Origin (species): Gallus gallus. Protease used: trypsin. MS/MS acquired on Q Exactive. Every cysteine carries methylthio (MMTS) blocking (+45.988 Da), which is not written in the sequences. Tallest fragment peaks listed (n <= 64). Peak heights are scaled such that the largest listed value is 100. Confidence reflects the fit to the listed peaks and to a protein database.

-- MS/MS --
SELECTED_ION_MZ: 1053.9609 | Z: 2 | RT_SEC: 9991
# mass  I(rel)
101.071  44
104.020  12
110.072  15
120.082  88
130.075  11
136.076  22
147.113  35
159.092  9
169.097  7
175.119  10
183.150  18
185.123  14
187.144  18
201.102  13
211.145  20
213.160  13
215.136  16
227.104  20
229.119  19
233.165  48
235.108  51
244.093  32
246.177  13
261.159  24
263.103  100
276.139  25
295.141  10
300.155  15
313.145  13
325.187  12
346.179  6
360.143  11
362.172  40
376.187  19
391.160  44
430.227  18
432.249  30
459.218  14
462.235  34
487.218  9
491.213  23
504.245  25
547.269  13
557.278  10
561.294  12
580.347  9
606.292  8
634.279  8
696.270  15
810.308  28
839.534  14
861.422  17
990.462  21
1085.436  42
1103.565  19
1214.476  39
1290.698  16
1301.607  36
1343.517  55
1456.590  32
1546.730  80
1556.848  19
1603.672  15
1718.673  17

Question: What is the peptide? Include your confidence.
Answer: LFQDFLEEFQNCDGEVK
Match probability: 0.99
Lower-ranked matches: none

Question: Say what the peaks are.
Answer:
120.08  F immonium
1343.52  y11
233.17  a2
391.16  int FQD
101.07  Q immonium
1085.44  y9
1214.48  y10
147.11  y1
1456.59  y12
432.25  y4
810.31  y7
504.25  b4
261.16  b2
376.19  int DFL
1718.67  y14
1603.67  y13
696.27  y6
547.27  y5
246.18  y2
487.22  b4-NH3
634.28  b5-NH3
Looks chimeric with: DFVEAPSQMLENWVWEK, 2+, precursor 1054.50. Ions: b2 263.10, b3 362.17, y3 462.24, b4 491.21, y6 861.42, y7 990.46, y12 1546.73